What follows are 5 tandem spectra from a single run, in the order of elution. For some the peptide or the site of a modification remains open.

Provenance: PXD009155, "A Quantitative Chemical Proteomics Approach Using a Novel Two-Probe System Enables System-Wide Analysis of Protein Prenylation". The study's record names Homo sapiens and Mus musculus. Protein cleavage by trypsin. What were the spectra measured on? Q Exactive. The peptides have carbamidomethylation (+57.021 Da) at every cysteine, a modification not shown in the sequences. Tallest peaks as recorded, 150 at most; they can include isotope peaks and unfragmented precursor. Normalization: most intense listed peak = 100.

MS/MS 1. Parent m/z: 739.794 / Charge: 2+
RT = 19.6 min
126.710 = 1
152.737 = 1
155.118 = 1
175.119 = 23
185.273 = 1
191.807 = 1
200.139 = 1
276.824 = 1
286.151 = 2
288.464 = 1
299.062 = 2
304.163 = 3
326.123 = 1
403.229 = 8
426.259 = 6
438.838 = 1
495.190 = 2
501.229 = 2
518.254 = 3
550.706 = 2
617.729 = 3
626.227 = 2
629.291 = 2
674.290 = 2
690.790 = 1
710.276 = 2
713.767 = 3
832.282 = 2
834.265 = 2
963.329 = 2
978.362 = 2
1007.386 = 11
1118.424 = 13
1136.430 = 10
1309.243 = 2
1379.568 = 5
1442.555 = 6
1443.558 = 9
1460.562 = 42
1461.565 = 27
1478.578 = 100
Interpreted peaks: y1+ 175.119 | a2+ 200.139 | y2-H2O+ 286.151 | y2+ 304.163 | y3+ 403.229 | y8-H2O++ 495.190 | y4-NH3+ 501.229 | y4+ 518.254 | y10++ 626.227 | y8+ 1007.386 | y9-H2O+ 1118.424 | y9+ 1136.430 | precursor+ 1478.578
Hits:
* NIDEHANEDVER with a calcium ion in place of two protons (+37.947 Da) (unlocalised) [0.90]

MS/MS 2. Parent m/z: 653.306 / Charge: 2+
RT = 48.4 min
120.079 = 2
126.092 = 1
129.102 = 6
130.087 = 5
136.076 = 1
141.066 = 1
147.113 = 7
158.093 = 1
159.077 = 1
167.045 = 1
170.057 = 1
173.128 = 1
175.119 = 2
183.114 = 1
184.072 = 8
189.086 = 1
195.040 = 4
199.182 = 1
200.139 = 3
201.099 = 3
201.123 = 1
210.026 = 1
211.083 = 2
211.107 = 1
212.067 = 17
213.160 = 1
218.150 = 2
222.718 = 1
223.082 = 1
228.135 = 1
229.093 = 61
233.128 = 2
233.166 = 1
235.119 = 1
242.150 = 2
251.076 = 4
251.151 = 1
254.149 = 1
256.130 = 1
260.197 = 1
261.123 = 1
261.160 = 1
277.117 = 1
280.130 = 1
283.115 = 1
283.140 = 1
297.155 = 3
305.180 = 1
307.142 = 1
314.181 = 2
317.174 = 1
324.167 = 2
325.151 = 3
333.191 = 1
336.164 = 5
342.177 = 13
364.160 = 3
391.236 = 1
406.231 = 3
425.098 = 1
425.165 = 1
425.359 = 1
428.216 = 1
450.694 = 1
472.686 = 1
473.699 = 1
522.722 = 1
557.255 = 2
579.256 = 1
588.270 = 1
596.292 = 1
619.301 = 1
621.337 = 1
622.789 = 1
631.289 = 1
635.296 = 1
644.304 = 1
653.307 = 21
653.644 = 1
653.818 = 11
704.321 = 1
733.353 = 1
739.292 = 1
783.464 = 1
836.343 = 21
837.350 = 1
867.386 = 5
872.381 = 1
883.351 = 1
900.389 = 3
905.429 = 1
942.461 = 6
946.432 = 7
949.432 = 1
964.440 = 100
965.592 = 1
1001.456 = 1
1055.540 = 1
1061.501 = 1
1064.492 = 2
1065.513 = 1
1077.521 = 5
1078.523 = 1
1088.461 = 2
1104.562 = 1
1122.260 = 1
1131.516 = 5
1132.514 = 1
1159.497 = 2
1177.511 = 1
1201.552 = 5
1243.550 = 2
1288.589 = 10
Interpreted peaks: F immonium 120.079 | y1-H2O+ 129.102 | y1-NH3+ 130.087 | Y immonium 136.076 | internal-SA-H2O 141.066 | y1+ 147.113 | internal-SA 159.077 | internal-TS 189.086 | y2-H2O+ 200.139 | a2+ 201.099 | y2-NH3+ 201.123 | b2-H2O+ 211.083 | b2-NH3+ 212.067 | y2+ 218.150 | internal-NI 228.135 | b2+ 229.093 | internal-PY-CO 233.128 | internal-PY 261.123 | y3+ 305.180 | a3+ 314.181 | b3-H2O+ 324.167 | b3-NH3+ 325.151 | b3+ 342.177 | y4+ 406.231 | y5+ 557.255 | y10++ 596.292 | precursor-H2O++ 644.304 | precursor++ 653.307 | y6+ 704.321 | y7+ 867.386 | b7+ 900.389 | y8-H2O+ 946.432 | y8+ 964.440 | y9+ 1077.521 | y9+ iso1 1078.523 | b9+ 1088.461 | a10+ 1131.516 | a10+ iso1 1132.514 | b10+ 1159.497
Hits:
* NNIPYFETSAK with a sodium ion in place of a proton (+21.982 Da) (unlocalised) [0.90]

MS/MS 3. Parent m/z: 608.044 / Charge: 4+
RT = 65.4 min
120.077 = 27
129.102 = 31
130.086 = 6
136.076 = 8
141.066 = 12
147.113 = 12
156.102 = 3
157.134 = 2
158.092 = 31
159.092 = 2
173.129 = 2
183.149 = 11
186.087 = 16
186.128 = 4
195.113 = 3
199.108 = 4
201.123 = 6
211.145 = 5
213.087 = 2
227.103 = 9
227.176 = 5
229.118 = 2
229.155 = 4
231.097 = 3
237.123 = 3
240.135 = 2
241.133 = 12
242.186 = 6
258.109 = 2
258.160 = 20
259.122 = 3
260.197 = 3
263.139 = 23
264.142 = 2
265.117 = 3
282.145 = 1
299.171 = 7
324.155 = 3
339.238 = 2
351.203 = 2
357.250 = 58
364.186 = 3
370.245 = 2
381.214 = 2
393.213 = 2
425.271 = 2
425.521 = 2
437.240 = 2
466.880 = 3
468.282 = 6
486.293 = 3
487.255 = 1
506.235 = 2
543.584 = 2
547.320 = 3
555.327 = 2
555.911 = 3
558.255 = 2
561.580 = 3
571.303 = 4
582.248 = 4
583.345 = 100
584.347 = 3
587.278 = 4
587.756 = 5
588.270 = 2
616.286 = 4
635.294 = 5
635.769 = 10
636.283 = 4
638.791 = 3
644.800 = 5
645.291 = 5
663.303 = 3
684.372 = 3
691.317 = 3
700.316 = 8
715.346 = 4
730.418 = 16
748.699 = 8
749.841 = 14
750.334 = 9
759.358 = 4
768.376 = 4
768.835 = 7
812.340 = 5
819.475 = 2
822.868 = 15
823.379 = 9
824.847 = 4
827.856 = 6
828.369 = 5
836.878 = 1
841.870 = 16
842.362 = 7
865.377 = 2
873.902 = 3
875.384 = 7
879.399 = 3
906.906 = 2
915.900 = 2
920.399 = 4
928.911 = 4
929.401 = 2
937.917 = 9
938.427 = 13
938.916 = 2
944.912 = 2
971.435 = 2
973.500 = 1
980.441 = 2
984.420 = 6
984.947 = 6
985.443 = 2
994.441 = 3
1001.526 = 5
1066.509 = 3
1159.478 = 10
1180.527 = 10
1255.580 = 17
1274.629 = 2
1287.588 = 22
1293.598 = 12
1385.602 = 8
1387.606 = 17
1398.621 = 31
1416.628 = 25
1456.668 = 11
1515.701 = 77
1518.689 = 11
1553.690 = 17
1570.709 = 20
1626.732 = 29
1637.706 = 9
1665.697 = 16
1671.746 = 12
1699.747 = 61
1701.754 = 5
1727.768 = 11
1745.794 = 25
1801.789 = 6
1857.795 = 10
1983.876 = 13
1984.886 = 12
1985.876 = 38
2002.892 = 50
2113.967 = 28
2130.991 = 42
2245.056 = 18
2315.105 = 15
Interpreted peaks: y1-H2O+ 129.102 | y1-NH3+ 130.086 | Y immonium 136.076 | y1+ 147.113 | a2+ 158.092 | internal-PI-CO 183.149 | b2+ 186.087 | internal-PE-CO 199.108 | internal-EV-CO 201.123 | internal-PI 211.145 | internal-ET-H2O 213.087 | internal-PE 227.103 | internal-EV 229.118 | internal-ET 231.097 | y2-H2O+ 242.186 | internal-QE 258.109 | y2+ 260.197 | b3-NH3+ 282.145 | b3+ 299.171 | internal-PEP 324.155 | y3-H2O+ 339.238 | y3+ 357.250 | internal-LKQ 370.245 | b7++ 393.213 | internal-PEPI 437.240 | y4-H2O+ 468.282 | y4+ 486.293 | y8++ 487.255 | b5+ 555.327 | b10-NH3++ 582.248 | y5+ 583.345 | y5+ iso1 584.347 | b11-NH3++ 638.791 | b6+ 684.372 | y11-NH3++ 700.316 | y6+ 730.418 | y18+++ 748.699 | y12-NH3++ 749.841 | y13++ 822.868 | b14-NH3++ 841.870 | y15-H2O++ 928.911 | y15++ 937.917 | y15++ iso1 938.427 | y8+ 973.500 | b10+ 1180.527 | b11+ 1293.598 | y11-H2O+ 1398.621 | y11+ 1416.628 | b12+ 1456.668 | y12+ 1515.701 | b13-NH3+ 1553.690 | b13+ 1570.709 | y13-H2O+ 1626.732 | a14+ 1671.746 | b14+ 1699.747 | y14-H2O+ 1727.768 | y14+ 1745.794 | y15-NH3+ 1857.795 | y16-NH3+ 1985.876 | y16+ 2002.892 | y17-NH3+ 2113.967 | y17+ 2130.991 | y19+ 2315.105
Hits:
* NALKQETEVELYNEFPEPIK with a calcium ion in place of two protons (+37.947 Da); the site is not settled [0.90]

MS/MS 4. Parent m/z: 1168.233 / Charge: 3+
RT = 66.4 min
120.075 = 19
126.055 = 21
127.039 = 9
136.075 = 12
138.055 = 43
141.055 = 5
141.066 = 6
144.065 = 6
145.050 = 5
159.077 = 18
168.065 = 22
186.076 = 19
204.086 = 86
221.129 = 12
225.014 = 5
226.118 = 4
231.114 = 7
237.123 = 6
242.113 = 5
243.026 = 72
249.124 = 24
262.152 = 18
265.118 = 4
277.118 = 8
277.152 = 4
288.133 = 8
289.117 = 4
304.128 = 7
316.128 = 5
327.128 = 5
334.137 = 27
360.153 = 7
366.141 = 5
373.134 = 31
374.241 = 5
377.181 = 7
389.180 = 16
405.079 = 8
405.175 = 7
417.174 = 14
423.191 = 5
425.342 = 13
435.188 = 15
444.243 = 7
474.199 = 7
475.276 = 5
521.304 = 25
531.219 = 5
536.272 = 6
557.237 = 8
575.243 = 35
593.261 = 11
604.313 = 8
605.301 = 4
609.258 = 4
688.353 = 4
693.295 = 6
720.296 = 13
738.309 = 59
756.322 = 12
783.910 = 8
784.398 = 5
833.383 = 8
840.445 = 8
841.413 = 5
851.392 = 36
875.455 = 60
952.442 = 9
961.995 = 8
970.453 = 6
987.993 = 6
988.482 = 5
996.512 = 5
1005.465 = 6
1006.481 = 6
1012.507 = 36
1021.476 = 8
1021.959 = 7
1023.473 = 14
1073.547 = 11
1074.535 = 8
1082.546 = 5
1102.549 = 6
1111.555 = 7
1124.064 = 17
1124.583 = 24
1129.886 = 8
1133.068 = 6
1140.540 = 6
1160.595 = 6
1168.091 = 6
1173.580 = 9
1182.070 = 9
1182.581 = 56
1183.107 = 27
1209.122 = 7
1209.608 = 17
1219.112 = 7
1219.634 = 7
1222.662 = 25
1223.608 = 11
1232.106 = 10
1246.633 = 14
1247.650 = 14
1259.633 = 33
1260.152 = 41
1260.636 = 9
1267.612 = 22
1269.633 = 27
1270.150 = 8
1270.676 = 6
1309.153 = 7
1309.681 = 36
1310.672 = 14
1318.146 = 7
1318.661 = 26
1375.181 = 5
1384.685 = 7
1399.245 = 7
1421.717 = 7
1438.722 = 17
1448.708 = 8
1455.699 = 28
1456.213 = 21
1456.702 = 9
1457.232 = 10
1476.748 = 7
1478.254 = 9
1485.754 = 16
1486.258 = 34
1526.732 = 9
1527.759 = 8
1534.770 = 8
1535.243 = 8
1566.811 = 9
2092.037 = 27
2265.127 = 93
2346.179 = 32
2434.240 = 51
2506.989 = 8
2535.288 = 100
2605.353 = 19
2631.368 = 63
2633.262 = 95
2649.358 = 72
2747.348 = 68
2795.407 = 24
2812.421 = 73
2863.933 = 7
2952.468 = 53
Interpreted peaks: Y immonium 136.075 | a2+ 159.077 | b3-H2O+ 316.128 | b3+ 334.137 | y3+ 374.241 | b4-H2O+ 417.174 | b4+ 435.188 | b5-H2O+ 474.199 | y4+ 475.276 | b6-H2O+ 575.243 | b6+ 593.261 | b7-H2O+ 738.309 | b7+ 756.322 | y14++ 783.910 | y15++ 840.445 | b8-H2O+ 851.392 | y8+ 875.455 | b9-H2O+ 952.442 | y17++ 961.995 | b9+ 970.453 | y18-H3PO4++ 996.512 | y9+ 1012.507 | b10-H2O+ 1023.473 | y20-H3PO4++ 1082.546 | y21-H3PO4++ 1133.068 | b11+ 1140.540 | y21++ 1182.070 | y11+ 1222.662 | b12-H2O+ 1223.608 | y12+ 1309.681 | y13-NH3+ 1421.717 | y13+ 1438.722 | y26++ 1455.699 | y26++ iso1 1456.213 | y28-H3PO4++ 1485.754 | y28-H3PO4++ iso1 1486.258 | y28++ 1534.770 | y14+ 1566.811 | y21-H3PO4+ 2265.127 | y25-H3PO4+ 2649.358 | y25+ 2747.348 | y26-H3PO4+ 2812.421
Hits:
* GEFTGTYITAVTATS(+79.97)NEIKESPLHGTQNTINK [0.50]
* GEFTGTYITAVTAT(+79.97)SNEIKESPLHGTQNTINK [0.25]
* GEFTGTYITAVT(+79.97)ATSNEIKESPLHGTQNTINK [0.10]
These differ only in where the modification sits.

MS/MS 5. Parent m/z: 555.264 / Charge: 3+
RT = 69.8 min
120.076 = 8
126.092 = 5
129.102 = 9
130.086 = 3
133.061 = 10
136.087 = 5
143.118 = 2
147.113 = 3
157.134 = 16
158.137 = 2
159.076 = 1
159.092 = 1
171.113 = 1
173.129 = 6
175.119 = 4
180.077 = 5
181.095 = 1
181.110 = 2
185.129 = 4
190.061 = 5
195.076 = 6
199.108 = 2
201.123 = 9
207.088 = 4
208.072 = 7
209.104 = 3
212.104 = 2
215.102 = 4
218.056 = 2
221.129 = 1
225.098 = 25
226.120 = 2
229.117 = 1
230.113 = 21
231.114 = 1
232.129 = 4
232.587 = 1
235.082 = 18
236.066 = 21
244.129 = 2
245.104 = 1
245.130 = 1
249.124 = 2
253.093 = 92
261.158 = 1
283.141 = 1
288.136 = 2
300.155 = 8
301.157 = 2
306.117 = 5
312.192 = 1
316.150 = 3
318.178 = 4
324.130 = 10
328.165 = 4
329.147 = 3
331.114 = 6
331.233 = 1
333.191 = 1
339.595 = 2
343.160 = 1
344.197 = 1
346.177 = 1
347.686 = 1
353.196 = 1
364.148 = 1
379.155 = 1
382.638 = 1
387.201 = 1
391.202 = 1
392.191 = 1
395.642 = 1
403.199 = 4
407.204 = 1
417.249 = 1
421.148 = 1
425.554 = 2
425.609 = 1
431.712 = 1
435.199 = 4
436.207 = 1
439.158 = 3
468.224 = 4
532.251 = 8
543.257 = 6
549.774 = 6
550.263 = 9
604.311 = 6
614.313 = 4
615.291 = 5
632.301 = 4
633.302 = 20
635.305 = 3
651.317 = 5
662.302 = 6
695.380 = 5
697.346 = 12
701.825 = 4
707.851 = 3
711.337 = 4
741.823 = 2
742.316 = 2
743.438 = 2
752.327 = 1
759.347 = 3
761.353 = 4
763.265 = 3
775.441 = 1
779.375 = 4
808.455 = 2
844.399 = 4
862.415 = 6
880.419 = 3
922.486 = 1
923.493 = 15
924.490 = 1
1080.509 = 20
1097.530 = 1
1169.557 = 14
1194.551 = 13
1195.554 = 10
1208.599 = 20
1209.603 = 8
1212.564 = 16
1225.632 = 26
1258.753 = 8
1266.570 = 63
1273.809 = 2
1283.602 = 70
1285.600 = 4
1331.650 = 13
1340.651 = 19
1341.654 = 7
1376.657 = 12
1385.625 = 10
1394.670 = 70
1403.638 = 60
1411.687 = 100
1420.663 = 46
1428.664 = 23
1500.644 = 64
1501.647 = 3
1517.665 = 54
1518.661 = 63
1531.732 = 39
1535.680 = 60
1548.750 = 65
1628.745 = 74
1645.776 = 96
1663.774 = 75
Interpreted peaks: none
Hits: unassigned